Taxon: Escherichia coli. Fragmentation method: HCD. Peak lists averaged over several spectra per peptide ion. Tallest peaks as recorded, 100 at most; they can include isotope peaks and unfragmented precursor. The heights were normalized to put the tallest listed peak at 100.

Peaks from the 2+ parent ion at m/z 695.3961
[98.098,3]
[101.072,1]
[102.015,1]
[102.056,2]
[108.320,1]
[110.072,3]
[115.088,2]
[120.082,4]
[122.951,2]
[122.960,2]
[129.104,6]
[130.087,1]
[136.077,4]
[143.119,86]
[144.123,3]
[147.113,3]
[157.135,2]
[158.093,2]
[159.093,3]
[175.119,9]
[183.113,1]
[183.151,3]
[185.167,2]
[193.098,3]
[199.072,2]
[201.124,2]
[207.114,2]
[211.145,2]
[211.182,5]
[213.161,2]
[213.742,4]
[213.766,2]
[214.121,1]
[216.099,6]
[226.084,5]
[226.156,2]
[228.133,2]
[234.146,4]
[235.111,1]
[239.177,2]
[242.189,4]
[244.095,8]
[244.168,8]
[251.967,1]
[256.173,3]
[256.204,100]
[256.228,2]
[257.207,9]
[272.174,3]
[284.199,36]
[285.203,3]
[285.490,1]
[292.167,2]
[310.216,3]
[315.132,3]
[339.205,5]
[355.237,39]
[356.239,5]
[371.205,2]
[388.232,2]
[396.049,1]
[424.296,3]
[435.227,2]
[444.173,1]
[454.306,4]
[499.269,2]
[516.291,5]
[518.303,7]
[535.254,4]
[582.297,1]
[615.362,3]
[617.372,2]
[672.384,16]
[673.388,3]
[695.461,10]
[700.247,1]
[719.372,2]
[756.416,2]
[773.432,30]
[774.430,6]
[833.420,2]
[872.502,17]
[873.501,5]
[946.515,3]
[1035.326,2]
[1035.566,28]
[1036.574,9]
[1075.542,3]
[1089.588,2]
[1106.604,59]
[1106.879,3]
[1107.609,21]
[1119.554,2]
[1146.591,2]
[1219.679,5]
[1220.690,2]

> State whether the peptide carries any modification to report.
Yes, the peptide has carbamidomethylation on the N-terminus.

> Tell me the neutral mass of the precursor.
The calculation (m/z − 1.00728) × 2 returns 1388.778 Da.

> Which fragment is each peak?
256.204 a2
143.119 a1
1106.604 y10
355.237 b3
284.199 b2
773.432 y7
1035.566 y9
1107.609 y10 M+1
872.502 y8
672.384 y6
1036.574 y9 M+1
257.207 a2 M+1
175.119 y1
518.303 b4
774.430 y7 M+1
516.291 y4
1219.679 y11
873.501 y8 M+1
356.239 b3 M+1
136.077 immonium Y
285.203 b2 M+1
144.123 a1 M+1
615.362 y5
673.388 y6 M+1
201.124 int(VT)
371.205 y3-NH3
388.232 y3
617.372 b5
1220.690 y11 M+1
228.133 int(VQ)
207.114 int(AY-CO)
435.227 int(AYVT)
499.269 y4-NH3
158.093 y1-NH3
235.111 int(AY)
183.113 int(VT-H2O)
214.121 int(NV)
101.072 immonium Q

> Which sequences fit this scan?
(cam)-LIAYVTGVQNVR
Posterior probability: 99%
Other possibilities: none

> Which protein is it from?
Asparagine--tRNA ligase (asnS, P0A8M0), residues 441 to 452.

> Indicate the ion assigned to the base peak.
The peak at m/z 256.204 is a2: the first 2 residues (LI), charge 1+, minus CO.

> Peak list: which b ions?
b2, b3, b4 and b5.

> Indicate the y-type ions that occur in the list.
y1, y3, y4, y5, y6, y7, y8, y9, y10 and y11.